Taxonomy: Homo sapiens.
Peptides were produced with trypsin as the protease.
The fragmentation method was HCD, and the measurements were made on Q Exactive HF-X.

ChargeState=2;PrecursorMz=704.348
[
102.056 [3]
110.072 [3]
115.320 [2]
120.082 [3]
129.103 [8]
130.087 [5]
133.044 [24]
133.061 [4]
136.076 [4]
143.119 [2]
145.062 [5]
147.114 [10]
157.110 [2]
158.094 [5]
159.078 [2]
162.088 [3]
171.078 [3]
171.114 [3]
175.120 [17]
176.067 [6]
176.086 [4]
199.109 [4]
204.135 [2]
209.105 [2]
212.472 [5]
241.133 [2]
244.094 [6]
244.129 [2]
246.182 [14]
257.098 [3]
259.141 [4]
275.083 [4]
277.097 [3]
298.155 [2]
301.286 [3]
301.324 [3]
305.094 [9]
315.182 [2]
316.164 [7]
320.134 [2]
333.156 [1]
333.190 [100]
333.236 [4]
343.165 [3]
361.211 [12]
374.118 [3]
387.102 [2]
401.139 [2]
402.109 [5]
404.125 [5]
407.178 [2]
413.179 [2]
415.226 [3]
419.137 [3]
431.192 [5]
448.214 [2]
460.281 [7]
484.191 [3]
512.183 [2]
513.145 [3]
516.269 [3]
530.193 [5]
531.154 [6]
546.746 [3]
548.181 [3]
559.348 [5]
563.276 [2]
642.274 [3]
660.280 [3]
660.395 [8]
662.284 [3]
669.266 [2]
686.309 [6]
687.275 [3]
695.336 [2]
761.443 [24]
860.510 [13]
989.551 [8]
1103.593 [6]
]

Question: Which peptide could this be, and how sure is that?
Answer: SGC(+57.02)NEVTTVVDVK (confidence 99%)

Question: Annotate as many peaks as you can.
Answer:
- 102.056: imm(E)
- 129.103: y1-H2O
- 130.087: y1-NH3
- 133.044: imm(C(cam))
- 145.062: b2
- 147.114: y1
- 246.182: y2
- 277.097: a3
- 305.094: b3
- 343.165: int. NEV
- 361.211: y3
- 402.109: b4-NH3
- 404.125: int. C(+57.02)NE
- 419.137: b4
- 460.281: y4
- 531.154: b5-NH3
- 548.181: b5
- 559.348: y5
- 660.395: y6
- 695.336: parent-H2O²⁺
- 761.443: y7
- 860.510: y8
- 989.551: y9
- 1103.593: y10

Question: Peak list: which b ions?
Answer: b2, b3, b4 and b5.

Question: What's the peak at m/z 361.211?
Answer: The peak at m/z 361.211 is assigned to y3, which represents the last 3 residues (DVK), charge 1+.